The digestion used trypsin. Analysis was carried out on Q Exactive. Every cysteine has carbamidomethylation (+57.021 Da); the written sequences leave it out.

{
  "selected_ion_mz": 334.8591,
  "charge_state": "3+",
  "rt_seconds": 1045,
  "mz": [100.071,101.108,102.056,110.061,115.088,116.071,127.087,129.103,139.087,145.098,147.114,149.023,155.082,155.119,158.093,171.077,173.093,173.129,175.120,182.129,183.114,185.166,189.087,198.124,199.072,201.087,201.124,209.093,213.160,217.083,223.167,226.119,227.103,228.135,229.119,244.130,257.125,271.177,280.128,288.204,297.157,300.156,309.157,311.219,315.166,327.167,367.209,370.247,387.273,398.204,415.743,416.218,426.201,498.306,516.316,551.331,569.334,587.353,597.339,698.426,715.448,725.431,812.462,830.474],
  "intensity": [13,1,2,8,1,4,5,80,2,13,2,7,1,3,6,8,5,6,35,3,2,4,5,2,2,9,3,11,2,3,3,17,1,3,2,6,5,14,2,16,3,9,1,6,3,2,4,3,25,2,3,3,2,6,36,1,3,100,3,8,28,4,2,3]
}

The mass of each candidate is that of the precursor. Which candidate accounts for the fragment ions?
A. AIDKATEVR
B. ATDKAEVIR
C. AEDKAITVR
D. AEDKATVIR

Best fit: B

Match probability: 99%
Marked peaks:
175.120	y1
288.204	y2
387.273	y3
516.316	y4
587.353	y5
715.448	y6
830.474	y7
415.743	y7++
173.093	b2
416.218	b4
244.130	b5++
158.093	y1-NH3
271.177	y2-NH3
370.247	y3-NH3
498.306	y4-H2O
698.426	y6-NH3
812.462	y7-H2O
155.082	b2-H2O
398.204	b4-H2O
145.098	a2
185.166	internal-VI-CO
189.087	internal-TD-CO
199.072	internal-TD-H2O
201.087	internal-AE
201.124	internal-EV-CO
213.160	internal-VI
217.083	internal-TD
229.119	internal-EV
300.156	internal-AEV
315.166	internal-DKA
101.108	K immonium
102.056	E immonium